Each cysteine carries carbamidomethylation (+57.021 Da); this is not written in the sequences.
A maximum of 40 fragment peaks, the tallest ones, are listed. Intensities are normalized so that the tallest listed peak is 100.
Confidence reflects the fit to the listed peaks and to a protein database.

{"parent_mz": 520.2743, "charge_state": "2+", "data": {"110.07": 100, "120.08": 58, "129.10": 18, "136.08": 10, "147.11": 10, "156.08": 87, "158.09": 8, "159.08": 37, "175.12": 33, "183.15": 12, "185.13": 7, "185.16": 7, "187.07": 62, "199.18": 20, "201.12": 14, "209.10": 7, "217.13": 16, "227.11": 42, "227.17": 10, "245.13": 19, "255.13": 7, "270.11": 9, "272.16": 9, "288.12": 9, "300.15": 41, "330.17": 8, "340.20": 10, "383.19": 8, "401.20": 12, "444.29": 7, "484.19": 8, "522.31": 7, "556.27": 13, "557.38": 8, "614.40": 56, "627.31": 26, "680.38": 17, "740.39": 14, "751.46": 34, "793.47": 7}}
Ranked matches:
- DALLASELAH 0.99
Modifications: none
Chemical formula: C45H74N12O16
Calculated monoisotopic mass: 1038.5346 Da
Error: -0.5 ppm
Intensity explained: 59%
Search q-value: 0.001
From protein: Condensin complex subunit 3 isoform X1 (LOC118274883, A0A9R0DT66)
Explained peaks: 156.08 -> y1+; 227.11 -> y2+; 340.20 -> y3+; 556.27 -> y5+; 627.31 -> y6+; 740.39 -> y7+; 187.07 -> b2+; 300.15 -> b3+; 209.10 -> y2-H2O+; 159.08 -> a2+; 272.16 -> a3+; 185.13 -> AL internal; 199.18 -> LL-CO internal; 227.17 -> LL internal; 270.11 -> ASE-H2O internal; 288.12 -> ASE internal; 330.17 -> SEL internal; 401.20 -> LASE internal; 110.07 -> Imm-H

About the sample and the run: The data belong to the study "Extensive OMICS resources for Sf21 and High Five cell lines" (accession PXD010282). Species in the dataset: Spodoptera frugiperda and Trichoplusia ni. Experimental condition: strain: Sf21; material: cells; extract: tryptic peptides, high pH reversed-phase prefractionated; method: MaxQuant Andromeda peak list, HCD FTMS. The protein sample was treated with trypsin for digestion. Multiply charged fragments may be listed at their singly charged m/z, since the data were charge-deconvoluted.